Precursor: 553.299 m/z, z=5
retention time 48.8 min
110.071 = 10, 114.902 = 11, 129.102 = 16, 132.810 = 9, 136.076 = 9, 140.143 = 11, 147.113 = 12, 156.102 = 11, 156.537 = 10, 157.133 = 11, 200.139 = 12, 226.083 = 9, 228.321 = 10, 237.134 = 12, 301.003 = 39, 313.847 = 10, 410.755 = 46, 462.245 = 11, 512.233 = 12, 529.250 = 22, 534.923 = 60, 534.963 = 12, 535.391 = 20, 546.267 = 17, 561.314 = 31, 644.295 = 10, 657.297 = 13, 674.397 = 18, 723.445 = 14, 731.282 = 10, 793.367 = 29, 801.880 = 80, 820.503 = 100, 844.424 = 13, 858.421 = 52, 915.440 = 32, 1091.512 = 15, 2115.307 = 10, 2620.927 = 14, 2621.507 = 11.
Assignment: KDFHEPK[+72.0211]HPDLADLNIPNLHVIK
Est. probability: 0.40
Other possibilities: anything else (0.60)
Observed mass: 2761.459 Da
Fragment matches:
* 147.113 = y_1
* 723.445 = y_6
* 820.503 = y_7
* 410.755 = y_7 2+
* 657.297 = b_5
* 546.267 = b_8 2+
* 801.880 = b_13 2+
* 534.923 = b_13 3+
* 858.421 = b_14 2+
* 915.440 = b_15 2+
* 129.102 = y_1-H2O
* 793.367 = b_13-NH3 2+
* 237.134 = internal-HV
* 462.245 = internal-PNLH
* 512.233 = internal-PDLAD
* 561.314 = internal-PNLHV
* 674.397 = internal-PNLHVI
* 110.071 = imm(H)

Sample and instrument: The sample material stems from Frankliniella sp. BIOUG14947-G11. Experimental condition: material: whole insect; extract: anti-lactyllysine immunoaffinity enrichment. Proteins were cut into peptides with trypsin. Tandem mass spectra were obtained on Q Exactive HF by means of HCD fragmentation.